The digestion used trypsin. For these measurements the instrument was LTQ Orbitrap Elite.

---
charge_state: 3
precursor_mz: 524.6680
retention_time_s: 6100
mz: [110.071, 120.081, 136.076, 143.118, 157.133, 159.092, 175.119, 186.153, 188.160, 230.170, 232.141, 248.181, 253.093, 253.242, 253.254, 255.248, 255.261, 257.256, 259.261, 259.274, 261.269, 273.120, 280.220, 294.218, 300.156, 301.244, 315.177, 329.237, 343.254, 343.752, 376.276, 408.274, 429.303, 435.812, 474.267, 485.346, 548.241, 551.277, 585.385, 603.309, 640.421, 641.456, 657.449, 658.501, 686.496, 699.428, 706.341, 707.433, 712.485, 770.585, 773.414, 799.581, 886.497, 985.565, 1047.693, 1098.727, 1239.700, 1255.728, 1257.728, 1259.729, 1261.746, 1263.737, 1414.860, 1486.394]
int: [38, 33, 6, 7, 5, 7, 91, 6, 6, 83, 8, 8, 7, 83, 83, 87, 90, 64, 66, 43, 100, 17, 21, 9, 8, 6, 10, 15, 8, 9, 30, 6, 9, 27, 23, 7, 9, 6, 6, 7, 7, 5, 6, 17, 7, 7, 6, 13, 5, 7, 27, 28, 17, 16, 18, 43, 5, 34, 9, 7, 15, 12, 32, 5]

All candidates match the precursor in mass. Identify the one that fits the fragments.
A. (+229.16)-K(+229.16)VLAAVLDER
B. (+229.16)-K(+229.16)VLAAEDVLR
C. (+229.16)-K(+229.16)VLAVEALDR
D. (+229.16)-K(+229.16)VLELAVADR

Chosen: C ((+229.16)-K(+229.16)VLAVEALDR). b and y ions matched: 9 for A, 9 for B, 14 for C and 8 for D.

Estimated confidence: 99%
Explained peaks:
mz,ion
175.119,y1
474.267,y4
603.309,y5
773.414,y7
886.497,y8
985.565,y9
294.218,b1++
686.496,b2
343.752,b2++
799.581,b3
435.812,b4++
485.346,b5++
1098.727,b6
585.385,b7++
273.120,y2-NH3
658.501,a2
300.156,AVE internal
230.170,cleaved tag